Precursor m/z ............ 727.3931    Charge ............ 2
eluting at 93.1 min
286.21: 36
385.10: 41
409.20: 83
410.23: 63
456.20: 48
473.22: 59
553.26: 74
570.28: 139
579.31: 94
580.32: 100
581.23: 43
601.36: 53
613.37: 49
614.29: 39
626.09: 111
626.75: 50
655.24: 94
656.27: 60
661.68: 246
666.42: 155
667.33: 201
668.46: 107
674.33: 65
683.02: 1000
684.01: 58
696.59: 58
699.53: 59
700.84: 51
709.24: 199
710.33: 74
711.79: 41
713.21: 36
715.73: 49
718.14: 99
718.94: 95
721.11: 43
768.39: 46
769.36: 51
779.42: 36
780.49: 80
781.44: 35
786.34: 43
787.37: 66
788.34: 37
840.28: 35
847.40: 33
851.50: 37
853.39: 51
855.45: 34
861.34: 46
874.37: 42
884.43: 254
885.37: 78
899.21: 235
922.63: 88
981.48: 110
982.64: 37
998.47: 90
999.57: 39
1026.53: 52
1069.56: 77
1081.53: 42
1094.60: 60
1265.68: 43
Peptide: TALVANPWQLGNVA
Confidence: high, 99%
Modified residues: none
Calculated mass: 1452.7725 Da
Backbone bonds with an ion: 9 of 13
Protein: DNA gyrase subunit A (gyrA, P0AES4)
Residues: 408-421
Protein's organism: Escherichia coli
Precursor neutral mass: 1452.772 Da
Annotation: y5 (473.22); y6 (601.36); y7 (787.37); y8 (884.43); y9 (998.47); y10 (1069.56); b3 (286.21); b6 (570.28); b7 (667.33); b8 (853.39); b9 (981.48); b10 (1094.60); b12 (1265.68); y7-H2O (769.36); b6-NH3 (553.26); precursor-H2O++ (718.14); b7 13C (668.46); y7 13C (788.34); y8 13C (885.37); b9 13C (982.64); y9 13C (999.57)

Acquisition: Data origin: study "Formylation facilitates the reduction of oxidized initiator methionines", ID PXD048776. The sample was prepared from Escherichia coli. Conditions of this sample: method: C18 nanoLC, Orbitrap Fusion Lumos, positive mode, DDA CID. The protein sample was treated with trypsin for digestion. The fragmentation method was CID. Fragments were measured at unit resolution, so match them within 0.5 m/z.